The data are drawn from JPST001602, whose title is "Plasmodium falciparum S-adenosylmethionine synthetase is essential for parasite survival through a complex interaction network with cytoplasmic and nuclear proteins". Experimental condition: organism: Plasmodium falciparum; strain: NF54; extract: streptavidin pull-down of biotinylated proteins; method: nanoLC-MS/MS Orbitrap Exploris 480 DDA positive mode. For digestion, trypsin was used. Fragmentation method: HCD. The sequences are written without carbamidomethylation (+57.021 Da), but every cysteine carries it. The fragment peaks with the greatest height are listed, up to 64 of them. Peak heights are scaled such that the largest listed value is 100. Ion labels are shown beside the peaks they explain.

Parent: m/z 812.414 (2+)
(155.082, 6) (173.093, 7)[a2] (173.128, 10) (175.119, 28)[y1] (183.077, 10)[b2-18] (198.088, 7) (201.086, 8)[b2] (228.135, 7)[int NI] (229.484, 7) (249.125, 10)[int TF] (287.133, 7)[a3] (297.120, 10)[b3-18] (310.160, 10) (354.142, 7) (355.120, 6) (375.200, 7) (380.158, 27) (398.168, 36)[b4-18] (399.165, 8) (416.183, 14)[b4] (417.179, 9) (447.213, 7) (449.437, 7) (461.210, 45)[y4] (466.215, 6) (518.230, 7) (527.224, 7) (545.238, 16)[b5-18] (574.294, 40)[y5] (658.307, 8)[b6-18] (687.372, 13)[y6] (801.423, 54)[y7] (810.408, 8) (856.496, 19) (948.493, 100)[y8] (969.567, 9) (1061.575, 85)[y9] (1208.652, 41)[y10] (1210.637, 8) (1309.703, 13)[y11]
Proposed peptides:
1. EANTFLFNILGNDR	firm
Calculated mass: 1622.8053 Da | Share of listed intensity explained: 75% | Order not shown by the fragments: E1-A2, G11-D13